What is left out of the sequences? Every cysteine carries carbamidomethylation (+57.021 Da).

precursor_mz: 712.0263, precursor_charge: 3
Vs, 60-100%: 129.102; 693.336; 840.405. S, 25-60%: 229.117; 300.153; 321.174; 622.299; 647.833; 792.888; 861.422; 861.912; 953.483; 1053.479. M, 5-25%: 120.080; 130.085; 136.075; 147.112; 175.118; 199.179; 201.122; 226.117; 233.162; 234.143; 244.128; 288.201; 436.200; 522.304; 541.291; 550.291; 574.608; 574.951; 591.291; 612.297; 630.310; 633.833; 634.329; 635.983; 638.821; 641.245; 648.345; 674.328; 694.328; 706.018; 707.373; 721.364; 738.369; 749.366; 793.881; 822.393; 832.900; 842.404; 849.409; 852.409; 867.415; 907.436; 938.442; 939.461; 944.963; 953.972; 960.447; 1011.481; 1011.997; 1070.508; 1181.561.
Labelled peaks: 147.112 y1, 234.143 y2, 321.174 y3, 436.200 y4, 622.299 y6, 693.336 y7, 840.405 y8, 953.483 y9, 541.291 y10++, 634.329 y12++, 749.366 y14++, 792.888 y15++, 861.422 y16++, 635.983 y18+++, 674.328 y19+++, 229.117 b2, 300.153 b3, 550.291 b5, 738.369 b7, 867.415 b8, 938.442 b9, 1053.479 b10, 1181.561 b11, 591.291 b11++, 647.833 b12++, 721.364 b13++, 907.436 b17++, 129.102 y1-H2O, 130.085 y1-NH3, 822.393 y8-H2O, 852.409 y16-H2O++, 944.963 y18-NH3++, 849.409 b8-H2O, 638.821 b12-H2O++, 201.122 a2, 706.018 precursor-H2O+++, 244.128 internal-DK, 120.080 imm F
Proposed peptides:
- LDALHSTEADKLFASVDSSK, probability 0.99
Precursor mass error: -0.9 ppm | Share of listed intensity explained: 77% | Protein's organism: Caenorhabditis elegans | Measured neutral mass: 2133.057 Da | Order not shown by the fragments: S15-V16

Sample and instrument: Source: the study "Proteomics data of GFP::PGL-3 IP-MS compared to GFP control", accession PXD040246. Biological source: Caenorhabditis elegans. Recorded for this sample: material: embryos; treatment: heat stress (26 °C); extract: GFP-Trap immunoprecipitation. Enzyme: trypsin. Acquisition: HCD on Orbitrap Exploris 480.